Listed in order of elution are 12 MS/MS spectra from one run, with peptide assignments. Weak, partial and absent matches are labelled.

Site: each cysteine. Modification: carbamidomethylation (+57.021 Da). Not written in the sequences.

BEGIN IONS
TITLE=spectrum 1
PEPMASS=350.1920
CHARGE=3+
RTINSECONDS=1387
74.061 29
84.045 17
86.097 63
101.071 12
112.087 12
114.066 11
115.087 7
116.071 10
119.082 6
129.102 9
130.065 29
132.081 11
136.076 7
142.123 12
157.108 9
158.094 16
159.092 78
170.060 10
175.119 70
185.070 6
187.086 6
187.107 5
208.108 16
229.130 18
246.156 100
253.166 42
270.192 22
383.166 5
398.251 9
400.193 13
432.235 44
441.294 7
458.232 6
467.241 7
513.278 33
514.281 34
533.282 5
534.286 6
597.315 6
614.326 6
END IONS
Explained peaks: 74.06 is T immonium, 84.05 is Q-NH3 immonium, 86.10 is L/I immonium, 101.07 is Q immonium, 112.09 is R-NH3 immonium, 157.11 is y(1)-H2O, 158.09 is y(1)-NH3, 159.09 is W immonium, 175.12 is y(1), 208.11 is y(3)-NH3²⁺, 229.13 is y(2)-NH3, 246.16 is y(2), 253.17 is b(2)-NH3, 270.19 is b(2), 398.25 is b(3), 400.19 is int RQD, 432.24 is y(3), 513.28 is b(4), 514.28 is b(4)+i, 533.28 is y(4), 534.29 is y(4)+i, 614.33 is b(5)
Putative IDs:
1. LRQDTWAR picked at isotope +3 (99%)
Modified residues: none | Share of listed intensity explained: 80%

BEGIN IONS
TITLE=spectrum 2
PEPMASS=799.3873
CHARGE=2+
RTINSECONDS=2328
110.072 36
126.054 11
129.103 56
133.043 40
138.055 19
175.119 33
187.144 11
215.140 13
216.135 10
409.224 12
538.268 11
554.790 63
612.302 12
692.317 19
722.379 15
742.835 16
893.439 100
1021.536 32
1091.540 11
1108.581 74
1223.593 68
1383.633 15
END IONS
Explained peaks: 133.04 is C(cam) immonium, 175.12 is y(1), 187.14 is a(2), 215.14 is b(2), 216.14 is int SK, 409.22 is y(3), 538.27 is y(4), 554.79 is y(10)²⁺, 612.30 is y(11)²⁺, 692.32 is y(12)²⁺, 722.38 is y(6), 742.84 is y(13)²⁺, 893.44 is y(8), 1021.54 is y(9), 1091.54 is y(10)-NH3, 1108.58 is y(10), 1223.59 is y(11), 1383.63 is y(12)
Putative IDs:
1. ITCN[Deamidated]SKGNALEFSR (99%)
Modified residues: deamidation on N4 | Share of listed intensity explained: 82%

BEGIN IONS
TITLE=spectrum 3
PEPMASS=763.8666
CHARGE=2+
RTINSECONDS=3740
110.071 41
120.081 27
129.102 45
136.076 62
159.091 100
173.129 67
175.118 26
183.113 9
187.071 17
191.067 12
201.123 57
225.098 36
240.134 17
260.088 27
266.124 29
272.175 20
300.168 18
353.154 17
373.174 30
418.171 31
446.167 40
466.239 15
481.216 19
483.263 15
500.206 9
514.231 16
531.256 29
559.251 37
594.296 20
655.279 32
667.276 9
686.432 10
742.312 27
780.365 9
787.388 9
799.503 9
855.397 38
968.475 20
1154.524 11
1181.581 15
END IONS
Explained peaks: 110.07 is H immonium, 159.09 is W immonium, 173.13 is a(2), 183.11 is b(2)-H2O, 187.07 is int AD, 191.07 is y(2), 201.12 is b(2), 225.10 is int SH, 240.13 is b(3)-H2O, 260.09 is int SGD, 266.12 is int HQ, 272.18 is int WI-CO, 300.17 is int WI, 353.15 is int SHQ, 373.17 is b(4), 446.17 is int SGDW, 466.24 is int LSHQ, 481.22 is int SHQQ, 500.21 is y(5)-H2O, 531.26 is a(5), 559.25 is b(5), 655.28 is y(6), 742.31 is y(7), 855.40 is y(8), 968.48 is y(9)
Putative IDs:
1. ISGDWILSHQQADG (99%)
Modified residues: none | Share of listed intensity explained: 71%

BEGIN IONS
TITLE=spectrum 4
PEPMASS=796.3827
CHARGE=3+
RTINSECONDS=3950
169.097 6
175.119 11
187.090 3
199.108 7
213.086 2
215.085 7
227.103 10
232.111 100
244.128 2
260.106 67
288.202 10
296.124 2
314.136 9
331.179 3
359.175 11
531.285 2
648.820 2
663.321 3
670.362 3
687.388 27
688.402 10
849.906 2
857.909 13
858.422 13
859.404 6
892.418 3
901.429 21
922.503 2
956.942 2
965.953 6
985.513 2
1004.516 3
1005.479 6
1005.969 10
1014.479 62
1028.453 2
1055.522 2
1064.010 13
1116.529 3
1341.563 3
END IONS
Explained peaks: 175.12 is y(1), 199.11 is int PE-CO, 227.10 is int PE, 232.11 is a(2), 260.11 is b(2), 288.20 is y(2), 296.12 is int PES-H2O, 314.14 is int PES, 331.18 is a(3), 359.18 is b(3), 648.82 is y(11)²⁺, 670.36 is y(6)-NH3, 687.39 is y(6), 857.91 is y(15)²⁺, 892.42 is y(16)-H2O²⁺, 901.43 is y(16)²⁺, 956.94 is y(17)-H2O²⁺, 965.95 is y(17)²⁺, 985.51 is y(9)-NH3, 1005.48 is y(18)-H2O²⁺, 1005.97 is y(18)-NH3²⁺, 1014.48 is y(18)²⁺, 1064.01 is y(19)²⁺
Putative IDs:
1. CVVPESPGYTYMSLDGGRELR picked at isotope +1 (90%)
Modified residues: only the fixed ones | Share of listed intensity explained: 85%

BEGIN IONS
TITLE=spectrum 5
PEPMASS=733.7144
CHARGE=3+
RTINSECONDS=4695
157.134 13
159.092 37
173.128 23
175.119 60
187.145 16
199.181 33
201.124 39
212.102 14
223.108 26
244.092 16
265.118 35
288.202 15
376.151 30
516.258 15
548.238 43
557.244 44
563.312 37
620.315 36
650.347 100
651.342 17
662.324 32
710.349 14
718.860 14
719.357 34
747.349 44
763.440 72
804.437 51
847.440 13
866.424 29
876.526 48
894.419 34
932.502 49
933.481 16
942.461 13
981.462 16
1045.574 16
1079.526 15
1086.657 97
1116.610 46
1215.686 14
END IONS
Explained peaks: 173.13 is int LS-CO, 175.12 is y(1), 201.12 is int LS, 265.12 is a(2), 376.15 is b(3)-H2O, 548.24 is b(9)-H2O²⁺, 557.24 is b(9)²⁺, 563.31 is y(5), 620.32 is y(11)²⁺, 650.35 is y(6), 662.32 is b(11)²⁺, 710.35 is b(12)-NH3²⁺, 718.86 is b(12)²⁺, 763.44 is y(7), 876.53 is y(8), 1086.66 is y(10)
Putative IDs:
1. EYTLPEKVDPLLLSSTLSR, carrying a potassium ion in place of a proton (+37.956 Da) at an undetermined site (40%)

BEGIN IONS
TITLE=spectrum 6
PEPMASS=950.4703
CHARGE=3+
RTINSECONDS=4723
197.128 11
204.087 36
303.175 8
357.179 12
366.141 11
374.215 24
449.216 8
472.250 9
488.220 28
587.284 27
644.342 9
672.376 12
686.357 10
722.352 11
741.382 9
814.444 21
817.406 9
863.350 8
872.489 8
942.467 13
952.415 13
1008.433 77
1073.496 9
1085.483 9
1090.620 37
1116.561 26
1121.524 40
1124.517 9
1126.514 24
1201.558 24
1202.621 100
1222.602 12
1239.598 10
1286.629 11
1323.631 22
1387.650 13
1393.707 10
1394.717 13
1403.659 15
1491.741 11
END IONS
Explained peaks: 303.18 is y(2), 374.22 is y(3), 472.25 is b(4), 672.38 is y(6), 741.38 is b(7), 872.49 is y(8), 942.47 is b(9), 1073.50 is b(10), 1116.56 is y(10), 1124.52 is b(20)²⁺, 1201.56 is b(11), 1239.60 is y(22)²⁺
Putative IDs:
1. RDVTPTASNMQLMTWDESLANIAQR picked at isotope +1 (90%)
Modified residues: none | Share of listed intensity explained: 21%

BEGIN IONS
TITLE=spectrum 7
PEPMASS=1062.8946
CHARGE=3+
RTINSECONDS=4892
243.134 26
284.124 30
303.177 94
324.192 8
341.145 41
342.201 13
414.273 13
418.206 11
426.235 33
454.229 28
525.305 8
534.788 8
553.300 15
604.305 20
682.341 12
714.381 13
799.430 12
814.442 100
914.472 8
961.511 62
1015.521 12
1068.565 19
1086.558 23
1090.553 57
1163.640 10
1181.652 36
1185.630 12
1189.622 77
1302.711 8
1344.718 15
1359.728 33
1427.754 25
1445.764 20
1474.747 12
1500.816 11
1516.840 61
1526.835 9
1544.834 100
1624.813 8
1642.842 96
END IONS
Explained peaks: 243.13 is b(2), 284.12 is int PAD, 303.18 is y(2), 324.19 is b(3)-H2O, 341.15 is int PADG, 342.20 is b(3), 418.21 is y(3), 454.23 is int PADGI, 534.79 is b(10)²⁺, 553.30 is int PADGIV, 604.31 is y(5), 714.38 is b(13)-H2O²⁺, 799.43 is b(7), 814.44 is y(7), 914.47 is b(17)²⁺, 961.51 is y(8), 1068.57 is b(10), 1090.55 is y(9), 1163.64 is b(11)-H2O, 1181.65 is b(11), 1185.63 is y(22)-H2O²⁺, 1189.62 is y(10), 1302.71 is y(11), 1344.72 is b(12), 1359.73 is y(12), 1427.75 is b(13)-H2O, 1445.76 is b(13), 1474.75 is y(13), 1516.84 is a(14), 1544.83 is b(14), 1642.84 is y(15)
Putative IDs:
1. ELVATERPTALYTVPADGIVEFPISVDQR (75%)

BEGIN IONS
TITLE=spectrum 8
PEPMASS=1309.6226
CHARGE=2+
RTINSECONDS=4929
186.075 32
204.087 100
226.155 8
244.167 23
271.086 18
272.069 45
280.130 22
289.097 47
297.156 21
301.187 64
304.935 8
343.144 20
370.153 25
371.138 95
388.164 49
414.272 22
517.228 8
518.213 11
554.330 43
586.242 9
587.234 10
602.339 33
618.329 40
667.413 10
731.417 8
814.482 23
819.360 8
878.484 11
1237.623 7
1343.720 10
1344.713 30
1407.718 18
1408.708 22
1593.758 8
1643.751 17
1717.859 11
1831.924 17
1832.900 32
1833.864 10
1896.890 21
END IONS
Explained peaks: 226.16 is y(2)-H2O, 244.17 is y(2), 271.09 is b(2)-H2O, 272.07 is b(2)-NH3, 289.10 is b(2), 301.19 is y(3), 370.15 is b(3)-H2O, 371.14 is b(3)-NH3, 388.16 is b(3), 414.27 is y(4), 517.23 is b(4)-H2O, 518.21 is b(4)-NH3, 554.33 is y(6)-CH4SO, 618.33 is y(6), 667.41 is y(7)-CH4SO, 731.42 is y(7), 814.48 is y(8)-CH4SO, 878.48 is y(8), 1237.62 is y(11), 1408.71 is y(13), 1593.76 is y(15), 1717.86 is y(17)-CH4SO, 1896.89 is y(18)
Putative IDs:
1. QCVFSVDTSNAGNN[Deamidated]MLFIGM[Oxidation]IGPK picked at isotope +1 (40%)
2. QCVFSVDTSNAGNNMLFIGM[Oxidation]IGPK picked at isotope +2 (20%)
3. QCVFSVDTSN[Deamidated]AGNNMLFIGM[Oxidation]IGPK picked at isotope +1 (20%)
4. QCVFSVDTSNAGN[Deamidated]NMLFIGM[Oxidation]IGPK picked at isotope +1 (10%)
The 1 Da shift has two readings: isotope or deamidation.

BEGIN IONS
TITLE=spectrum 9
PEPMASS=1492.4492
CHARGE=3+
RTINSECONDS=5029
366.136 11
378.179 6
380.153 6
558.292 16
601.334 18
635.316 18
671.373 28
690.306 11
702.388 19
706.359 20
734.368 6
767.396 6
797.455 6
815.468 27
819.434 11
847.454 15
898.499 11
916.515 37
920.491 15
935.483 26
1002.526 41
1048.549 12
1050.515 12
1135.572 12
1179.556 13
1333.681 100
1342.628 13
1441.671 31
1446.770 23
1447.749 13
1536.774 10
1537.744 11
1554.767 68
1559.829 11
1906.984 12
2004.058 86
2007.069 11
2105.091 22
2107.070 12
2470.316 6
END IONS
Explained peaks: 378.18 is y(3), 558.29 is int PPSYL, 601.33 is int PKFEV, 635.32 is y(6), 671.37 is int PPSYLL, 690.31 is b(6)-H2O, 706.36 is y(7), 819.43 is y(8), 920.49 is y(9), 935.48 is b(8), 1002.53 is y(19)²⁺, 1048.55 is y(10), 1050.52 is b(9), 1135.57 is y(11), 1179.56 is b(10), 1333.68 is y(13), 1342.63 is b(11), 1441.67 is b(12), 1446.77 is y(14), 1536.77 is b(13)-H2O, 1537.74 is b(13)-NH3, 1554.77 is b(13), 1559.83 is y(15), 1906.98 is y(18), 2004.06 is y(19), 2105.09 is y(20), 2470.32 is b(21)
Putative IDs:
1. TETQTFKVDEYVLPKFEVTITPPSYLLPTSQTIAGTVCAK picked at isotope +2 (90%)
Modified residues: only the fixed ones | Share of listed intensity explained: 78%

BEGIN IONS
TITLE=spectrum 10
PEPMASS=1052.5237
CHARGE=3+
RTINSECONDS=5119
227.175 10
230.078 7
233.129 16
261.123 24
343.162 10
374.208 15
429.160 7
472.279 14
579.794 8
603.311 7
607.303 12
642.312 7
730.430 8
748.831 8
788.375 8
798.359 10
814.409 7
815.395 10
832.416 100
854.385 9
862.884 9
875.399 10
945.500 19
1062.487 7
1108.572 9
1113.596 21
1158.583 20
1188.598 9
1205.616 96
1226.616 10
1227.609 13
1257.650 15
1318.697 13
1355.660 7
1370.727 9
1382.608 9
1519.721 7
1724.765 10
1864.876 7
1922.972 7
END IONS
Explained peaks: 227.18 is int IL, 233.13 is int PY-CO, 261.12 is int PY, 343.16 is int NVE, 374.21 is int LPY, 603.31 is y(11)²⁺, 607.30 is y(6), 814.41 is y(8)-H2O, 815.40 is y(8)-NH3, 832.42 is y(8), 875.40 is b(9), 945.50 is y(9), 1108.57 is y(10), 1188.60 is y(11)-NH3, 1205.62 is y(11), 1318.70 is y(12), 1382.61 is b(13), 1724.77 is b(16)
Putative IDs:
1. FSGGQGQNVWALDNVEILPYLPQSANTSK + a sodium ion in place of a proton (+21.982 Da) (site open) (40%)

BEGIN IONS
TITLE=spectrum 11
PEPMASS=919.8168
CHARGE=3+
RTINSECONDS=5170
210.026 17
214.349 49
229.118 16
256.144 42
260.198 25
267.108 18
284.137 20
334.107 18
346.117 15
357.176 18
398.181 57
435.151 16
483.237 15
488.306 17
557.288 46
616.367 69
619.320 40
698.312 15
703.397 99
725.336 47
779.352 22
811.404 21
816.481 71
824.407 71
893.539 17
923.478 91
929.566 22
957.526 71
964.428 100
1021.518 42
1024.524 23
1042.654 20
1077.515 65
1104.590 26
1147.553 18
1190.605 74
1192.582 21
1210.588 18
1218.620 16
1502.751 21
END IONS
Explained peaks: 229.12 is int VE, 260.20 is y(2), 334.11 is int GEM[Oxidation], 357.18 is int GADI, 435.15 is int TGEM[Oxidation], 483.24 is b(4), 488.31 is y(4), 616.37 is y(6), 703.40 is y(7), 725.34 is b(7), 816.48 is y(8), 824.41 is b(8), 923.48 is b(9), 929.57 is y(9), 1024.52 is b(10), 1042.65 is y(10), 1192.58 is b(23)²⁺, 1210.59 is b(12)
Putative IDs:
1. HTIMAGNVVTGEM[Oxidation]VEELLLSGADIIK picked at isotope +1 (99%)
Modified residues: oxidation on M13 | Share of listed intensity explained: 45%

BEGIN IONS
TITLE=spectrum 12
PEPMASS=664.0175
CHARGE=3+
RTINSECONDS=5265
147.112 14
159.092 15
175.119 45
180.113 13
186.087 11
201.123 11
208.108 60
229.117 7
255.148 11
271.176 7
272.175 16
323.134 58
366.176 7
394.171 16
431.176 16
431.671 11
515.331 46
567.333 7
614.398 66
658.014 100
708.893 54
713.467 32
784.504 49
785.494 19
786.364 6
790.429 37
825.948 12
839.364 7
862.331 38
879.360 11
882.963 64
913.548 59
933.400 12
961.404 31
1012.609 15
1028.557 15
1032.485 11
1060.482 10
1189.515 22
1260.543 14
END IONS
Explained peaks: 175.12 is y(1), 186.09 is int NA, 201.12 is int VE-CO, 208.11 is b(2)-H2O, 229.12 is int VE, 271.18 is y(2)-NH3, 323.13 is b(3)-NH3, 394.17 is b(4)-NH3, 515.33 is y(4), 614.40 is y(5), 658.01 is prec-H2O³⁺, 708.89 is y(13)²⁺, 713.47 is y(6), 784.50 is y(7), 790.43 is y(14)²⁺, 825.95 is y(15)²⁺, 862.33 is b(8)-NH3, 879.36 is b(8), 882.96 is y(16)²⁺, 913.55 is y(8), 961.40 is b(9)-NH3, 1012.61 is y(9), 1060.48 is b(10)-NH3, 1189.52 is b(11)-NH3, 1260.54 is b(12)-NH3
Putative IDs:
1. QPNAYGPEVVEAVVNIIR and a sodium ion in place of a proton (+21.982 Da), position not fixed by the fragments (90%)

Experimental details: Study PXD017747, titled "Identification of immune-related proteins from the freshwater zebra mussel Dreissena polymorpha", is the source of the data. Sample source (organism): Dreissena polymorpha. Digestion: trypsin. For these measurements the instrument was Q Exactive HF.